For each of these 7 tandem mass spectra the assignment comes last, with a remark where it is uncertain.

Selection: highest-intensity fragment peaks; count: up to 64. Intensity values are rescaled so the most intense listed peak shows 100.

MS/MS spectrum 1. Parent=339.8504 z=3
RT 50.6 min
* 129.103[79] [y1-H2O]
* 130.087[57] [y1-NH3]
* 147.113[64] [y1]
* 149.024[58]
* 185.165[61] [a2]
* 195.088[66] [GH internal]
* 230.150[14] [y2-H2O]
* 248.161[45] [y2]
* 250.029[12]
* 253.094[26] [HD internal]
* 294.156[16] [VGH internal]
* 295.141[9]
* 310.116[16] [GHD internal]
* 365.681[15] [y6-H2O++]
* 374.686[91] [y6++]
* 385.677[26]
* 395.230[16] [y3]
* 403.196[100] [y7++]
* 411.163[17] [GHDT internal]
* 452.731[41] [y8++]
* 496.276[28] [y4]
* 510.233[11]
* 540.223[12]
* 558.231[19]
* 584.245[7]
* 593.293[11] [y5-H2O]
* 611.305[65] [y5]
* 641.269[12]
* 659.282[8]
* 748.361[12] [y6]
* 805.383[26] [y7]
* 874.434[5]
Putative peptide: LVGHDTFTK [99%]
Organism: Streptomyces avidinii
Residues whose order the peaks leave open: none

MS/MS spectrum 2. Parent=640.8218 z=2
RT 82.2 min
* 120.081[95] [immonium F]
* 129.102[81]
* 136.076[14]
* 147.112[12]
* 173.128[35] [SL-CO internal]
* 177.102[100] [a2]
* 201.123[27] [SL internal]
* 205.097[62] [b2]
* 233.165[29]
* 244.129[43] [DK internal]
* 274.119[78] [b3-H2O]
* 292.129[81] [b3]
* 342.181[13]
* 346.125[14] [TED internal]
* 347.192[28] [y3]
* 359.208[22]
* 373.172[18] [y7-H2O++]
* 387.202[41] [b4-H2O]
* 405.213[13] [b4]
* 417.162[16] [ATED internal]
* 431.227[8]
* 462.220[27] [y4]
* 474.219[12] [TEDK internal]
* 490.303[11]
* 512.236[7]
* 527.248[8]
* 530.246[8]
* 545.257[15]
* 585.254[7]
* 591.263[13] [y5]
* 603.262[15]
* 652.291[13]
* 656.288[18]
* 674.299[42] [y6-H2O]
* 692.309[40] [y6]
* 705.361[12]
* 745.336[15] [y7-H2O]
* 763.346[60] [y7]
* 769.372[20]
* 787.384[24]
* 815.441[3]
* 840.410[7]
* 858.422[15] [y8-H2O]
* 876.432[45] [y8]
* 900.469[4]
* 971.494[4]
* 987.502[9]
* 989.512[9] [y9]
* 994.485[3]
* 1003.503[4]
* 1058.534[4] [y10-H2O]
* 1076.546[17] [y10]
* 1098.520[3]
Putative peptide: GFSLLATEDKEA [99%]
Organism: Homo sapiens
Residues whose order the peaks leave open: G1-F2, K10-A12

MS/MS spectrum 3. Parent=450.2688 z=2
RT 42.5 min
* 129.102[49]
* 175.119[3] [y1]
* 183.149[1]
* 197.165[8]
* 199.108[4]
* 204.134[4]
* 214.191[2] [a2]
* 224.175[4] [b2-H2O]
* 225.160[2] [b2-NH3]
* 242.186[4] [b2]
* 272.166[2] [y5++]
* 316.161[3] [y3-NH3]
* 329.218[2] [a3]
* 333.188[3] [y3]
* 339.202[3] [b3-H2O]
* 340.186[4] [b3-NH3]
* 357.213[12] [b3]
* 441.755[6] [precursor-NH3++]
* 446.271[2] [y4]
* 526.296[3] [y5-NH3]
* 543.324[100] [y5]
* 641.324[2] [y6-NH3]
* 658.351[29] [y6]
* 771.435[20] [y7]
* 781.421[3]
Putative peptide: KLDPITGR [99%]
Organism: Homo sapiens
Residues whose order the peaks leave open: T6-G7

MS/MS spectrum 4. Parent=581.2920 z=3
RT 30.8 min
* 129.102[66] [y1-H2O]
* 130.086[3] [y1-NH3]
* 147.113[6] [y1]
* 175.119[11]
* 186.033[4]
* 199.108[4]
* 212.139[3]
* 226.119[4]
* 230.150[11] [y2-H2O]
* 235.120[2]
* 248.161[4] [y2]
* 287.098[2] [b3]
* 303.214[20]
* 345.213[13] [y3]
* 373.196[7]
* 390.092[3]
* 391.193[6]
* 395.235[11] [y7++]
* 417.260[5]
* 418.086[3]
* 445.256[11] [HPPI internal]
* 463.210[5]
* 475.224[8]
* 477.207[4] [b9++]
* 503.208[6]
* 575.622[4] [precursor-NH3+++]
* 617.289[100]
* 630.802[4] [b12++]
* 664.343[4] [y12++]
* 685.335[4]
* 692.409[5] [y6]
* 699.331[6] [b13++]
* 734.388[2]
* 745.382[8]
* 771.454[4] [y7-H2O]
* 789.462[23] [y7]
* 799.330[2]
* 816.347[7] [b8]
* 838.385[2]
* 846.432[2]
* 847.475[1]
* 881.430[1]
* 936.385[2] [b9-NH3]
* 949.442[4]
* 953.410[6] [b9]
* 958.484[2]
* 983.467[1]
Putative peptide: N[Deamidated]GNKSDQAHPPIHPTK [80%]; NGN[Deamidated]KSDQAHPPIHPTK [15%]
The fragments leave the site open.
Organism: Homo sapiens

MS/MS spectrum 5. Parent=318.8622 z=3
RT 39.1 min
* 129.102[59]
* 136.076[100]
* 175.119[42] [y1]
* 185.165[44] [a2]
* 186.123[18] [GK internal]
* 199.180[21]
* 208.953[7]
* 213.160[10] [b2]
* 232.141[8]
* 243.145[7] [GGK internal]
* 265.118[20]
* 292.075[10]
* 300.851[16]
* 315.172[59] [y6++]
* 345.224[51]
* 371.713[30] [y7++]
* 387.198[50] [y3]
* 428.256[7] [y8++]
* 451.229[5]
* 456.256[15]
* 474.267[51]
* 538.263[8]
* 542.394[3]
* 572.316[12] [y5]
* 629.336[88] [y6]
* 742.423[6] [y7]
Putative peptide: VLIGGKPDR [99%]
Organism: Homo sapiens
Residues whose order the peaks leave open: G5-K6, P7-D8

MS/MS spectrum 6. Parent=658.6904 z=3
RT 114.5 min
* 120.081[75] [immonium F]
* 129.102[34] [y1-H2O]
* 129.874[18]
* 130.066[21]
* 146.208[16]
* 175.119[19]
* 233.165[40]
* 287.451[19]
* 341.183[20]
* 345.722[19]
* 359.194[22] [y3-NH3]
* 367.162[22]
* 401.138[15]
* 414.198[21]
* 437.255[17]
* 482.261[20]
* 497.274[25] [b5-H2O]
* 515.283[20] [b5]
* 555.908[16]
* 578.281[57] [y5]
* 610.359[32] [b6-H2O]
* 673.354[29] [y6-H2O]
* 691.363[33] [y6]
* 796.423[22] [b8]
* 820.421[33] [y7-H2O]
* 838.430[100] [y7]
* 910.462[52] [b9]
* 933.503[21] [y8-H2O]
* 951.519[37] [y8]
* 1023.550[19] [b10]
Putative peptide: QATTIIAD[Dehydrated]NIIFLSDQTK [15%]; QATT[Dehydrated]IIADNIIFLSDQTK [10%]; QAT[Dehydrated]TIIADNIIFLSDQTK [10%]
The fragments leave the site open.

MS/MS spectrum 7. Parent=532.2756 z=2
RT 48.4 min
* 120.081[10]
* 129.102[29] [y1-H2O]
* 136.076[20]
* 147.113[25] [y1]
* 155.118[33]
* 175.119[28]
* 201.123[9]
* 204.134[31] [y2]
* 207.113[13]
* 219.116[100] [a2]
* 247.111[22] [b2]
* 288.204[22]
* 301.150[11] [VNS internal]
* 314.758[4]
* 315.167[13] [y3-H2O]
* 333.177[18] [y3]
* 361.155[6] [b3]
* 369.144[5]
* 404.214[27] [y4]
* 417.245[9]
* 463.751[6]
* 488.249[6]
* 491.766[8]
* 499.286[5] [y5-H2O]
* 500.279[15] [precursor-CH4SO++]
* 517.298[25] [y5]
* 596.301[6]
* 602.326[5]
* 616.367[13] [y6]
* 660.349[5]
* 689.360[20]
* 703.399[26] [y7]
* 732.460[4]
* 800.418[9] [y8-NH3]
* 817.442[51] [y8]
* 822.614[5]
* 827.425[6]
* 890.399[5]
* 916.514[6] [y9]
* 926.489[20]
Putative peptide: M[Oxidation]VNSVLAEGK [99%]
Organism: Homo sapiens
Residues whose order the peaks leave open: none

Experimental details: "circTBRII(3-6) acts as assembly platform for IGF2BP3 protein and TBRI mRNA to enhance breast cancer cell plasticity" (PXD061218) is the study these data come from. Sample source (organism): Homo sapiens. Sample details: strain: MDA-MB-231; material: cell lysate; extract: RNA pull-down with biotinylated antisense probe, on-bead tryptic digest. Protein cleavage by trypsin. The fragmentation method was HCD, and the measurements were made on Orbitrap Exploris 480.